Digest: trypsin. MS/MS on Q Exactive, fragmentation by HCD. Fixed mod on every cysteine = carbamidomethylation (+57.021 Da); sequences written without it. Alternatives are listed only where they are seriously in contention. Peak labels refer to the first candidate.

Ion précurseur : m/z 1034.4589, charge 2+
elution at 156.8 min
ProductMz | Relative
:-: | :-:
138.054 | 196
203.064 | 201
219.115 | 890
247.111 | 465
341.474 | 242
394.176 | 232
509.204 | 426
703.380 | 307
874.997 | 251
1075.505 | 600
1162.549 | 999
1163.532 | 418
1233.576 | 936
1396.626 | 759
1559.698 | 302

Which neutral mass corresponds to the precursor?
That works out to 2066.903 Da: (m/z − 1.00728) × 2.

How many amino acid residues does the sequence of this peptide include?
Number of residues: 17.

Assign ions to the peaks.
y5 703.380 | y9 1075.505 | y10 1162.549 | y11 1233.576 | y12 1396.626 | y13 1559.698 | b2 247.111 | b3 394.176 | b4 509.204 | a2 219.115

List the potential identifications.
M[Oxidation]VFDYYASGAEDQWTLR (99%)

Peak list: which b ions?
b2, b3 and b4.

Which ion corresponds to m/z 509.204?
m/z 509.204 = b4; the first 4 residues (MVFD), charge 1+.

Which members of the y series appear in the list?
y5, y9, y10, y11, y12 and y13.

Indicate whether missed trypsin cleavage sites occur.
Zero.